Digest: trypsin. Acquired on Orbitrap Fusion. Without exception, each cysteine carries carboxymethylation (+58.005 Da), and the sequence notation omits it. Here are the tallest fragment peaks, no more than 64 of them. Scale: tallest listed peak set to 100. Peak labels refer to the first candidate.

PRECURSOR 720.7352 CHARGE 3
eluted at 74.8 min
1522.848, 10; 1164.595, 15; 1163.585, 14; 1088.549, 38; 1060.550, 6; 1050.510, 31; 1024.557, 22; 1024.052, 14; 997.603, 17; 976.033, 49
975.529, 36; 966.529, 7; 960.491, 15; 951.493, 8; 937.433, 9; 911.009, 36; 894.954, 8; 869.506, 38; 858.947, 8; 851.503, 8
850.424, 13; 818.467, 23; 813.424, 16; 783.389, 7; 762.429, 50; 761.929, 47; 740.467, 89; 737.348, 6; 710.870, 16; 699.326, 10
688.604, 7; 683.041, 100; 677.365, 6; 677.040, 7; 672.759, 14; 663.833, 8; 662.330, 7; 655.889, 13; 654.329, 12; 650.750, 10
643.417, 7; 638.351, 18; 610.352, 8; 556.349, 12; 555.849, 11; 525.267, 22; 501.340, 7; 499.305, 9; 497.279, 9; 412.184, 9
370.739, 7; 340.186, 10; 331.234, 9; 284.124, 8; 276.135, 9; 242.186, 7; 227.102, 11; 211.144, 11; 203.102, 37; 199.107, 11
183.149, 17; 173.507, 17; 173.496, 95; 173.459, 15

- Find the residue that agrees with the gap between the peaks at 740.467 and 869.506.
  With a residue mass of 129.043, glutamate (E) matches the gap of 129.039.

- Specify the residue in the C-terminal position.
  K (lysine).

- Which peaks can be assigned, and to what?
  331.23: y3; 501.34: y5; 643.42: y7; 740.47: y8; 370.74: y8 2+; 869.51: y9; 997.60: y10; 499.31: y10 2+; 555.85: y11 2+; 655.89: y13 2+; 1522.85: y15; 761.93: y15 2+; 818.47: y16 2+; 911.01: y18 2+; 975.53: y19 2+; 1024.05: y20 2+; 683.04: y20 3+; 211.14: b2; 340.19: b3; 525.27: b5; 638.35: b6; 850.42: b8; 1050.51: b10; 1163.59: b11; 710.87: b13 2+; 858.95: b17 2+; 242.19: y2-H2O; 851.50: y9-H2O; 966.53: y19-H2O 2+; 183.15: a2; 610.35: a6; 199.11: int(PE-CO); 227.10: int(PE); 284.12: int(PEG); 412.18: int(PEGQ); 556.35: y11 2+ 13C; 762.43: y15 2+ 13C; 976.03: y19 2+ 13C; 1024.56: y20 2+ 13C; 1164.60: b11 13C

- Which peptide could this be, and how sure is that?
  LPEGQLPDAELKEPAAGIALK (0.99)